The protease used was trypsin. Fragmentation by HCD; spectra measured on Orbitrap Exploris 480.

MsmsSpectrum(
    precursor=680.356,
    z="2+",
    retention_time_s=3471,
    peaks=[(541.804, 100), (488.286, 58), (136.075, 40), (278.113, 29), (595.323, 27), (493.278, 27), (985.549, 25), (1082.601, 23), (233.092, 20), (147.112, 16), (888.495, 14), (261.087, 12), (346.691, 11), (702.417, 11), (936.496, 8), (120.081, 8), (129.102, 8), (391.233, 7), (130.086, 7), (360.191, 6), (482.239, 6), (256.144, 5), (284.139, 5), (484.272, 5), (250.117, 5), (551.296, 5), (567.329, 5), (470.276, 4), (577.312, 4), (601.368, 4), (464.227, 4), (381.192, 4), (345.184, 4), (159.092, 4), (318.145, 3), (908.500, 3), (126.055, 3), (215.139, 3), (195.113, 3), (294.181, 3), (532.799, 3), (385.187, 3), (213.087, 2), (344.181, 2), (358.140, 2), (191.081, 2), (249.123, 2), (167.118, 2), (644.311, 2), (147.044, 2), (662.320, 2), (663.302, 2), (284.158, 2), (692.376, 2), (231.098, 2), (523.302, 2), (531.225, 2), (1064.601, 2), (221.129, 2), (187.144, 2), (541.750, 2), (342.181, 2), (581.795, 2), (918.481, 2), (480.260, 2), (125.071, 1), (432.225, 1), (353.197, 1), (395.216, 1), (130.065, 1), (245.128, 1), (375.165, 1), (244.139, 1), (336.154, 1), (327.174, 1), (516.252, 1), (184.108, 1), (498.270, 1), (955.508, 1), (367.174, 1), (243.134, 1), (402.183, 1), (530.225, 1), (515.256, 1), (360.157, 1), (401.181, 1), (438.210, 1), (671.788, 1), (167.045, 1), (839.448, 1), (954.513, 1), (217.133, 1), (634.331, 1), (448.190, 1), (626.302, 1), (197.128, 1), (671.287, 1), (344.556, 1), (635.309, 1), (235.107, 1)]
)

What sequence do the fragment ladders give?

The neutral mass is 1358.697 Da for the 2+ precursor at m/z 680.356.

y ions read from the C-terminal end; the starting point is water plus a proton (19.018):
y1 147.112: +128.094 = K
y2 294.181: +147.069 = F
y3 391.233: +97.052 = P
y4 488.286: +97.053 = P
y5 601.368: +113.082 = L/I
y6 702.417: +101.049 = T
y7 888.495: +186.078 = W
y8 985.549: +97.054 = P
y9 1082.601: +97.052 = P
From the final y ion to the whole peptide (MH+): 277.10 = a gap that fits N + Y (order open)

For the b series, read from the N-terminus and start from a proton (1.007):
b2 278.113: +277.106 = a gap that fits N + Y (order open)
b3 375.165: +97.052 = P

What the steps support is [277.106 Da]PPWTLPPFK; they leave the rest open. Mass does not tell L from I, so L stands for either.

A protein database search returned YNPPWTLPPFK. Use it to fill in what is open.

- YN: calculated 277.106, observed 277.106
Peptide mass: 1358.702 Da (calculated).

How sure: confident
Assigned peaks:
- immonium F, 120.08
- y1-H2O, 129.10
- y1-NH3, 130.09
- immonium Y, 136.08
- y1, 147.11
- immonium W, 159.09
- int PP-CO, 167.12
- int TL-CO, 187.14
- int PP, 195.11
- int TL-H2O, 197.13
- int TL, 215.14
- int PF-CO, 217.13
- int PF, 245.13
- a2, 250.12
- int PW-CO, 256.14
- b2-NH3, 261.09
- b2, 278.11
- int PW, 284.14
- y2, 294.18
- int PPF, 342.18
- b3-NH3, 358.14
- int PWT-H2O, 367.17
- b3, 375.17
- int PPW, 381.19
- int PWT, 385.19
- y3, 391.23
- y4-H2O, 470.28
- int PPWT, 482.24
- y8-H2O^2, 484.27
- y4, 488.29
- y8^2, 493.28
- int PWTL, 498.27
- y9-H2O^2, 532.80
- y9^2, 541.80
- int PPWTL, 595.32
- y5, 601.37
- int PPWTLP, 692.38
- y6, 702.42
- y7, 888.50
- y8, 985.55
- y9-H2O, 1064.60
- y9, 1082.60